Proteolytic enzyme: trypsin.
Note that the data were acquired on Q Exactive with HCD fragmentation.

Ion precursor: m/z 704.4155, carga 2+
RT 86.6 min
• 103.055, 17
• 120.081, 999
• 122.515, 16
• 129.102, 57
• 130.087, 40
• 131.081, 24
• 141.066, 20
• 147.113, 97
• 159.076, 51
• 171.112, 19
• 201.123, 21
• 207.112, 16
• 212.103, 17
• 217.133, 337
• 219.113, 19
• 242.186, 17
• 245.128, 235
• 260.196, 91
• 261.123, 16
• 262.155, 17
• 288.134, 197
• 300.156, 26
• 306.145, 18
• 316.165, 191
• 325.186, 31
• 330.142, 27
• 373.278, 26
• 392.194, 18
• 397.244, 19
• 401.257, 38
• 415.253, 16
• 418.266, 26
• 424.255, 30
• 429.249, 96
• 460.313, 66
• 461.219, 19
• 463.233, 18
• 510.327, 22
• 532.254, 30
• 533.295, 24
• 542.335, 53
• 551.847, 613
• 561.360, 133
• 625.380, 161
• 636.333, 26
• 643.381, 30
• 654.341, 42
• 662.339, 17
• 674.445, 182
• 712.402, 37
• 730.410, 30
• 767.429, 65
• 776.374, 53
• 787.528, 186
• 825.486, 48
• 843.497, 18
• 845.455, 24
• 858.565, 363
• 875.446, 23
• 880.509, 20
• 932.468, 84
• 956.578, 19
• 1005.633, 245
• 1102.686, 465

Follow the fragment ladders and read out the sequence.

At charge 2+, a precursor m/z of 704.4155 gives a neutral mass of 1406.816 Da.

In the y series, reading runs from the C-terminus and begins at water plus a proton (19.018):
y1 147.113: +128.095 = K
y2 260.196: +113.083 = L/I
y3 373.278: +113.082 = L/I
y4 460.313: +87.035 = S
y5 561.360: +101.047 = T
y6 674.445: +113.085 = L/I
y7 787.528: +113.083 = L/I
y8 858.565: +71.037 = A
y9 1005.633: +147.068 = F
y10 1102.686: +97.053 = P
Taking the last y ion from MH+ leaves 305.14 = an unread stretch

The b-ion series, read from the N-terminus, with a start of 1.007 (one proton):
b2 159.076: +158.069 = possibly A + S, or G + T
b3 306.145: +147.069 = F

So far the sequence reads [158.069]FPFALLTSLLK, with masses in place of the unread parts. L stands for leucine or isoleucine, which have the same mass.

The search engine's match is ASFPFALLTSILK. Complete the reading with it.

- AS: calculated 158.069, observed 158.069
Peptide mass: 1406.817 Da (calculated).

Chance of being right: 0.99
Peak labels: {"120.081": "immonium F", "129.102": "y(1)-H2O", "130.087": "y(1)-NH3", "131.081": "a(2)", "141.066": "b(2)-H2O", "147.113": "y(1)", "159.076": "b(2)", "201.123": "internal-SI", "217.133": "internal-FP-CO", "219.113": "internal-FA", "242.186": "y(2)-H2O", "245.128": "internal-FP", "260.196": "y(2)", "288.134": "b(3)-H2O", "306.145": "b(3)", "316.165": "internal-PFA", "373.278": "y(3)", "392.194": "internal-FPF", "415.253": "internal-LLTS", "429.249": "internal-PFAL", "460.313": "y(4)", "463.233": "internal-FPFA", "532.254": "b(5)-H2O", "542.335": "internal-PFALL", "551.847": "y(10)++", "561.360": "y(5)", "625.380": "y(11)++", "643.381": "internal-PFALLT", "674.445": "y(6)", "787.528": "y(7)", "858.565": "y(8)", "1005.633": "y(9)", "1102.686": "y(10)"}